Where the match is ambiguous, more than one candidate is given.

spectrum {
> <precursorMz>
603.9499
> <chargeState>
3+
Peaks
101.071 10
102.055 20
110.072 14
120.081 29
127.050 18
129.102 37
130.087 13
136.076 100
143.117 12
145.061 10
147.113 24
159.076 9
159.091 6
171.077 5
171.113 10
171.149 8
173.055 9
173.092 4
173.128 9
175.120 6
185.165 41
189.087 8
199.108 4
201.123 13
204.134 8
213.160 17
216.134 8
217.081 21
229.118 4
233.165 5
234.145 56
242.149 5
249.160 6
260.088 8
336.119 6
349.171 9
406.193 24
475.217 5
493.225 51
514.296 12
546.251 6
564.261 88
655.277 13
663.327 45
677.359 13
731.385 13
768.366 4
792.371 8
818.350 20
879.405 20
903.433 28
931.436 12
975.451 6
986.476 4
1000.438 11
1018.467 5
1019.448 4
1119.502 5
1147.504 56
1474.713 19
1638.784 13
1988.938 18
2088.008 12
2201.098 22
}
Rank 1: GDYYRYLSEVASGDSK
How sure: high
Other possibilities: none in contention
PTMs: none
Formula: C79H116N20O29
Monoisotopic mass: 1808.8217 Da
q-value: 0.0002
Order not fixed by the main ion series: G1-D2, Y4-R5
Explained peaks: 102.055 (imm. E) | 129.102 (y1-H2O+) | 130.087 (y1-NH3+) | 136.076 (imm. Y) | 143.117 (internal-VA-CO) | 145.061 (a2+) | 147.113 (y1+) | 159.076 (internal-AS) | 171.113 (internal-VA) | 173.055 (b2+) | 173.128 (internal-LS-CO) | 189.087 (internal-SE-CO) | 201.123 (internal-LS) | 216.134 (y2-H2O+) | 217.081 (internal-SE) | 229.118 (internal-EV) | 234.145 (y2+) | 260.088 (internal-SGD) | 336.119 (b3+) | 349.171 (y3+) | 406.193 (y4+) | 475.217 (y5-H2O+) | 493.225 (y5+) | 546.251 (y6-H2O+) | 564.261 (y6+) | 655.277 (b5+) | 663.327 (y7+) | 792.371 (y8+) | 818.350 (b6+) | 879.405 (y9+) | 903.433 (a7+) | 931.436 (b7+) | 1018.467 (b8+) | 1119.502 (a9+) | 1147.504 (b9+) | 1474.713 (y13+)

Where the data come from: The biological material was derived from Danio rerio. Conditions of this sample: material: larval heads. Proteins were cut into peptides with trypsin. Instrument used: Q Exactive. Fragments with a clear isotope pattern were recalculated as singly charged ions.